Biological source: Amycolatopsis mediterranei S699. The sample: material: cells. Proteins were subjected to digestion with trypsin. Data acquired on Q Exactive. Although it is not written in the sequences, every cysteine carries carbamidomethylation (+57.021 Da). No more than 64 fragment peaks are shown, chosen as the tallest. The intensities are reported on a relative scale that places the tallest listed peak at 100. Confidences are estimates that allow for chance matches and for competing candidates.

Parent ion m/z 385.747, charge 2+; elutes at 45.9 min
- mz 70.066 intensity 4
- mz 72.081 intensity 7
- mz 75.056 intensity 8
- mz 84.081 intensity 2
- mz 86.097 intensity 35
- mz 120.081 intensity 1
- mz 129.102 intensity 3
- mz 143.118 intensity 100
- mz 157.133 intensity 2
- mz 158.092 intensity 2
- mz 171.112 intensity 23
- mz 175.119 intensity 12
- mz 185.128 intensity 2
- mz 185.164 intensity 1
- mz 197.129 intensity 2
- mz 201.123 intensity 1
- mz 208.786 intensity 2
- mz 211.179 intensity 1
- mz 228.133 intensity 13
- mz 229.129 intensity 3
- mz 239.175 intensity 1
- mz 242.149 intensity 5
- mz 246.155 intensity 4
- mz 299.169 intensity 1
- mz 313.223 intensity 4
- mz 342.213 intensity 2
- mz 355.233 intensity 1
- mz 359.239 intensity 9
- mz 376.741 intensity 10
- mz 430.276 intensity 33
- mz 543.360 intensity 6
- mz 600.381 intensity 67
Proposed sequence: GIGLAIAR
Confidence in the match: good
Mods: none
Elemental formula: C34H63N11O9
Bond coverage: 6 of 7
Order not shown by the fragments: G1-I2
Ion assignments:
175.12  y1
246.16  y2
359.24  y3
430.28  y4
543.36  y5
600.38  y6
171.11  b2
228.13  b3
158.09  y1-NH3
229.13  y2-NH3
342.21  y3-NH3
143.12  a2
376.74  precursor-H2O 2+
157.13  int. LA-CO
185.13  int. LA
242.15  int. GLA
355.23  int. IGLA
86.10  imm(L/I)